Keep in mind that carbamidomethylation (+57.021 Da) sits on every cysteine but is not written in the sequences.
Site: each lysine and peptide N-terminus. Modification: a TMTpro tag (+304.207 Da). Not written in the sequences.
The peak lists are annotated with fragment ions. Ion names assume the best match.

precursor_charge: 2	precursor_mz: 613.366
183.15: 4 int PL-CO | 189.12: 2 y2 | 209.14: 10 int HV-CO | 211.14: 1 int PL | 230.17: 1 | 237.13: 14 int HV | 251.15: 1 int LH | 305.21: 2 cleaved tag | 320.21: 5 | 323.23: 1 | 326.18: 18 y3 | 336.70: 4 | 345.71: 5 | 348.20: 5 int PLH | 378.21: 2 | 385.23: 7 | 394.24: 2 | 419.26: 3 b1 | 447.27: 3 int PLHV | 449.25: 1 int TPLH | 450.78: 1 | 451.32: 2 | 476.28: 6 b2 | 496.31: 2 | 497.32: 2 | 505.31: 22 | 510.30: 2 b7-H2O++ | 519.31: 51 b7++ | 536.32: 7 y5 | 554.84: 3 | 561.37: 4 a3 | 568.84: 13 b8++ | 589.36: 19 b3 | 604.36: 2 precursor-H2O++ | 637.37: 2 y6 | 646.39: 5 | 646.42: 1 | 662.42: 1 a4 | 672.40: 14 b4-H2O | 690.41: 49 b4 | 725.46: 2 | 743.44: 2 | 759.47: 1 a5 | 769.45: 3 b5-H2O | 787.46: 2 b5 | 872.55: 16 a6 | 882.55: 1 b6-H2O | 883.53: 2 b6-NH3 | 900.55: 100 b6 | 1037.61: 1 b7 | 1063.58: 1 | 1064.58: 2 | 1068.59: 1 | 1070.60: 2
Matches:
- NGITPLHVA (confidence 0.50)
- NGLTPLHVA (confidence 0.50)
Mass alone cannot separate the I and L versions.

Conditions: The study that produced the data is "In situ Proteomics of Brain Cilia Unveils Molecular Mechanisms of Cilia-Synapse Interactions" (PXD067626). Organism of origin: Mus musculus. Conditions of this sample: extract: streptavidin-enriched biotinylated proteins; fraction: fraction 6. Proteins were cut into peptides with trypsin. Fragmentation was done with HCD.